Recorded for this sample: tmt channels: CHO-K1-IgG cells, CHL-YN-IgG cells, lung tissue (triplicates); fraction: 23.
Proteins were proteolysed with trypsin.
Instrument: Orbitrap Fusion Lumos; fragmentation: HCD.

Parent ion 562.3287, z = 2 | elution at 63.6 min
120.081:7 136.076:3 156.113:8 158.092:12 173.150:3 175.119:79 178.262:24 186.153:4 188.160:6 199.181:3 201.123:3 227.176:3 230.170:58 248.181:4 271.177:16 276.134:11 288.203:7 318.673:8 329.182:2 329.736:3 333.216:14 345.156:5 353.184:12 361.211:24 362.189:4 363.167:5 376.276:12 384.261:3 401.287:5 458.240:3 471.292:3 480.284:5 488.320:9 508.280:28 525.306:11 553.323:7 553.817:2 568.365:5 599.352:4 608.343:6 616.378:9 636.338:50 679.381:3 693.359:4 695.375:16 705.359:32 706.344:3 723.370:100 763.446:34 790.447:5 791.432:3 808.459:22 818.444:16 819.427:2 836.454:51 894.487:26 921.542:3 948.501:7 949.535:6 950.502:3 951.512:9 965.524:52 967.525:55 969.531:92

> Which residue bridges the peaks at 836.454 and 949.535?
Taking the difference yields 113.081, in agreement with leucine or isoleucine (L/I), residue mass 113.084.

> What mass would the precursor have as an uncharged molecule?
The value is 1122.643 Da, the product of (m/z − 1.00728) and 2.

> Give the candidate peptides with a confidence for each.
(+229.16)-MFQSLIR
Estimated confidence: very high, 99%

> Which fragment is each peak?
Imm-F at 120.081, y1-NH3 at 158.092, y1 at 175.119, internal LI-CO at 199.181, internal SL at 201.123, internal LI at 227.176, tag ion at 230.170, y2-NH3 at 271.177, internal FQ at 276.134, y2 at 288.203, internal QSL at 329.182, a1 at 333.216, internal FQS-H2O at 345.156, b1 at 361.211, internal FQS at 363.167, y3-NH3 at 384.261, y3 at 401.287, y4-NH3 at 471.292, a2 at 480.284, y4 at 488.320, b2 at 508.280, parent-H2O²⁺ at 553.323, parent-NH3²⁺ at 553.817, y5-NH3 at 599.352, a3 at 608.343, y5 at 616.378, b3 at 636.338, a4 at 695.375, b4-H2O at 705.359, b4-NH3 at 706.344, b4 at 723.370, y6 at 763.446, a5 at 808.459, b5-H2O at 818.444, b5-NH3 at 819.427, b5 at 836.454, a6 at 921.542, b6 at 949.535

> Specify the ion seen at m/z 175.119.
The ion observed at m/z 175.119 is y1. It represents the last residue (R), charge 1+.